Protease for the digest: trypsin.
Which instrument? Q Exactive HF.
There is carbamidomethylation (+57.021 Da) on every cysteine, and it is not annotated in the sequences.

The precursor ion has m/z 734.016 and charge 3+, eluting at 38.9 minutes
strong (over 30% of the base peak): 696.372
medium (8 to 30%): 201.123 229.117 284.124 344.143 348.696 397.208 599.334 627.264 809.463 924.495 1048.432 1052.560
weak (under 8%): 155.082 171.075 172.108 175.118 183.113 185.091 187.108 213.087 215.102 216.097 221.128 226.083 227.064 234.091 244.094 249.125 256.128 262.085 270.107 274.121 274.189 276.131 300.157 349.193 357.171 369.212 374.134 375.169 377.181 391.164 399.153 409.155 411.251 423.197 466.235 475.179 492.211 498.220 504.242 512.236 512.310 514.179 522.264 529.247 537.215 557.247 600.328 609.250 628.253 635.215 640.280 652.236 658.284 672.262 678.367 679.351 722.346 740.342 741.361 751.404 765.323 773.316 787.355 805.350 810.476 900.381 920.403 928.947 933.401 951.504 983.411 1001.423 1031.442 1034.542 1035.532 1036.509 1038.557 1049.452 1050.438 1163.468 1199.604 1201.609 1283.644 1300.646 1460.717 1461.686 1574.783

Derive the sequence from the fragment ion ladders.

The precursor ion at m/z 734.016 carries charge 3+, so its neutral mass is 2199.026 Da.

From the C-terminus, the y series, with water plus one proton (19.018) as its origin:
y1 175.118: +156.100 = R
y2 274.189: +99.071 = V
y3 411.251: +137.062 = H
y5 599.334: +188.083 = a gap consistent with S + T
y6 696.372: +97.038 = P
y7 809.463: +113.091 = L/I
y8 924.495: +115.032 = D
y9 1052.560: +128.065 = Q
y? 1460.717: +408.157 = a gap, not read here
Going from the last y ion to the whole peptide (MH+): 739.32 = a gap, not read here

b ions: N-terminus first, starting mass one proton (1.007):
b2 229.117: +228.110 = a gap consistent with D + L/I, or E + V, or M + P
b3 344.143: +115.026 = D
b5 498.220: +154.077 = a gap consistent with G + P
b6 627.264: +129.044 = E
b7 740.342: +113.078 = L/I
b8 900.381: +160.039 = C(+57.02)
b9 1001.423: +101.042 = T

Joining the ladders at b 1001.423 and y 1052.560: 147.06 = F

Combined: [228.110]D[154.077]ELCTFQDLP[188.083]HVR. These steps give only the mass of each gap. Mass does not tell L from I, so L stands for either.

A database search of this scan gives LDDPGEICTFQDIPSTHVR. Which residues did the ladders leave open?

- LD: calculated 228.111, observed 228.110
- PG: calculated 154.074, observed 154.077
- ST: calculated 188.080, observed 188.083
Total: 2199.027 Da calculated, 2199.026 Da from the precursor.

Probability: 99%
Peak assignments:
m/z 175.118: y1+ +R
m/z 274.189: y2+ +V
m/z 411.251: y3+ +H
m/z 599.334: y5+ +ST
m/z 696.372: y6+ +P
m/z 348.696: y6++
m/z 809.463: y7+ +I
m/z 924.495: y8+ +D
m/z 1052.560: y9+ +Q
m/z 1199.604: y10+ +F
m/z 1300.646: y11+ +T
m/z 1460.717: y12+ +C
m/z 928.947: y16++
m/z 229.117: b2+ +LD
m/z 344.143: b3+ +D
m/z 498.220: b5+ +PG
m/z 627.264: b6+ +E
m/z 740.342: b7+ +I
m/z 900.381: b8+ +C
m/z 1001.423: b9+ +T
m/z 678.367: y6-H2O+
m/z 679.351: y6-NH3+
m/z 1034.542: y9-H2O+
m/z 1035.532: y9-NH3+
m/z 1283.644: y11-NH3+
m/z 609.250: b6-H2O+
m/z 722.346: b7-H2O+
m/z 983.411: b9-H2O+
m/z 201.123: a2+
m/z 155.082: PG internal
m/z 185.091: PS internal
m/z 213.087: DP internal
m/z 216.097: QD-CO internal
m/z 221.128: TF-CO internal
m/z 234.091: CT-CO internal
m/z 244.094: QD internal
m/z 249.125: TF internal
m/z 262.085: CT internal
m/z 270.107: DPG internal
m/z 274.121: IC internal
m/z 284.124: PGE internal
m/z 300.157: GEI internal
m/z 375.169: ICT internal
m/z 377.181: TFQ internal
m/z 391.164: FQD internal
m/z 397.208: PGEI internal
m/z 399.153: DPGE internal
m/z 409.155: CTF internal
m/z 423.197: PSTH internal
m/z 492.211: TFQD internal
m/z 504.242: FQDI internal
m/z 522.264: PSTHV internal
m/z 537.215: CTFQ internal
m/z 658.284: PGEICT internal